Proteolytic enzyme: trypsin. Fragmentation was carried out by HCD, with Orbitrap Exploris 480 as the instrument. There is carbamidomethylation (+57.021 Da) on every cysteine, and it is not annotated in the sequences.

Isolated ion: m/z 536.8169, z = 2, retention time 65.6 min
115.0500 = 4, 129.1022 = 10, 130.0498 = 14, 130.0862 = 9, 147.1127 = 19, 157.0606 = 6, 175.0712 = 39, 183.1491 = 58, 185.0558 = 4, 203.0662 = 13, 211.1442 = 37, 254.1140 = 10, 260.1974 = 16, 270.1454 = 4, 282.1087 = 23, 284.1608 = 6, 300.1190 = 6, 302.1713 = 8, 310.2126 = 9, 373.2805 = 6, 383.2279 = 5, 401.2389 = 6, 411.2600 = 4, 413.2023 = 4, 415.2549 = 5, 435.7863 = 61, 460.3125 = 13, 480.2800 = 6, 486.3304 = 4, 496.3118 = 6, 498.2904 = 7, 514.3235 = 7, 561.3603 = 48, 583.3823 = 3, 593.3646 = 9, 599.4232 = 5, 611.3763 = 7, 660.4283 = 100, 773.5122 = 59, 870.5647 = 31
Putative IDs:
* DSPLVTSLLK (confident, 99%)
Calculated mass: 1071.6176 Da; Mass error: +1.6 ppm; Share of listed intensity explained: 88%
Peak identities:
147.1127	y1
260.1974	y2
373.2805	y3
460.3125	y4
561.3603	y5
660.4283	y6
773.5122	y7
870.5647	y8
435.7863	y8^2
203.0662	b2
300.1190	b3
413.2023	b4
129.1022	y1-H2O
130.0862	y1-NH3
185.0558	b2-H2O
282.1087	b3-H2O
175.0712	a2
183.1491	PL-CO internal
211.1442	PL internal
284.1608	TSL-H2O internal
302.1713	TSL internal
310.2126	PLV internal
401.2389	LVTS internal
411.2600	PLVT internal
415.2549	TSLL internal
498.2904	PLVTS internal
611.3763	PLVTSL internal